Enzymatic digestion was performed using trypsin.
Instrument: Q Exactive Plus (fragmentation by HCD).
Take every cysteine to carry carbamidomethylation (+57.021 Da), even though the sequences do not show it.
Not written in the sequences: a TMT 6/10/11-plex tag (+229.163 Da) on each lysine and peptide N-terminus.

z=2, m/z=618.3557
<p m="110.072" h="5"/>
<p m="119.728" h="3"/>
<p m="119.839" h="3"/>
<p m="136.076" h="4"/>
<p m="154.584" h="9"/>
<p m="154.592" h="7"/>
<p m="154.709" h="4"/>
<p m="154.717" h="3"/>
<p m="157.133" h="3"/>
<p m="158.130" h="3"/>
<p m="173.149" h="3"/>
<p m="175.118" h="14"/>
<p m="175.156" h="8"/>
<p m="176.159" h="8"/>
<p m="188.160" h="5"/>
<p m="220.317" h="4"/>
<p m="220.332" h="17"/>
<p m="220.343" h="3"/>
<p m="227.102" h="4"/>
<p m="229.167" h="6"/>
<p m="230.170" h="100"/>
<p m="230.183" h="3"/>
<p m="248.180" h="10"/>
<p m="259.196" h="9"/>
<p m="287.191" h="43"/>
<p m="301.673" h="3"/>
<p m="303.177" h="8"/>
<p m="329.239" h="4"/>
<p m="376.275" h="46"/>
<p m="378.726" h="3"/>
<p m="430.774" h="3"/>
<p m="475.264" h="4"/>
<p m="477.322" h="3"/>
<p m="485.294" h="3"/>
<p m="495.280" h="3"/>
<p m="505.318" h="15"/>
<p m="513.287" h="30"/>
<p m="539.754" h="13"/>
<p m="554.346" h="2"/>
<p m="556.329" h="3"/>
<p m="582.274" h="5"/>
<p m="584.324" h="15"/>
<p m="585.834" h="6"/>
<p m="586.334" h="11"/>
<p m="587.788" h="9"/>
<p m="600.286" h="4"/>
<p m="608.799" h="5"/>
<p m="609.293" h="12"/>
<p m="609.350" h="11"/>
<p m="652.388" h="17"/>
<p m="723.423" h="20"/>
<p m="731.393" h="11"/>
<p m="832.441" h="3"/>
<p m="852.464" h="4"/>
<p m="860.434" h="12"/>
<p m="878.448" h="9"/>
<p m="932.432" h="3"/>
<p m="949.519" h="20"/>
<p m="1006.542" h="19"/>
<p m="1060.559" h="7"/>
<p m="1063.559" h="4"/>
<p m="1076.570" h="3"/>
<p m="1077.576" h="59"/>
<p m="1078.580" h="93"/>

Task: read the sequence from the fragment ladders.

The 2+ precursor at m/z 618.3557 corresponds to a neutral mass of 1234.697 Da.

Take water plus a proton (19.018) as the start and read the y series from the C-terminus:
y1 376.275: +357.257 = K(+229.16)
y2 505.318: +129.043 = E
y3 652.388: +147.070 = F
y4 723.423: +71.035 = A
y5 852.464: +129.041 = E
y6 949.519: +97.055 = P
What is left from the last y ion to MH+: 286.19 = G with the terminal +229.16

b ladder as read from the N-terminus, with a proton (1.007) as the base:
b1 287.191: +286.184 = G with the terminal +229.16
b3 513.287: +226.096 = a gap consistent with E + P
b4 584.324: +71.037 = A
b5 731.393: +147.069 = F
b6 860.434: +129.041 = E
What is left from the last b ion to MH+ less water: 357.26 = K(+229.16)

matched_peptide = GPEAFEK; calculated_mass = 1234.696 Da.

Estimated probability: 99%
Peak labels:
- whole tag, 230.170
- a1, 259.196
- b1, 287.191
- y1, 376.275
- y6 2+, 475.264
- a3, 485.294
- b3-H2O, 495.280
- y2, 505.318
- b3, 513.287
- a4, 556.329
- b4, 584.324
- parent-H2O 2+, 609.350
- y3, 652.388
- y4, 723.423
- b5, 731.393
- a6, 832.441
- y5, 852.464
- b6, 860.434
- y6, 949.519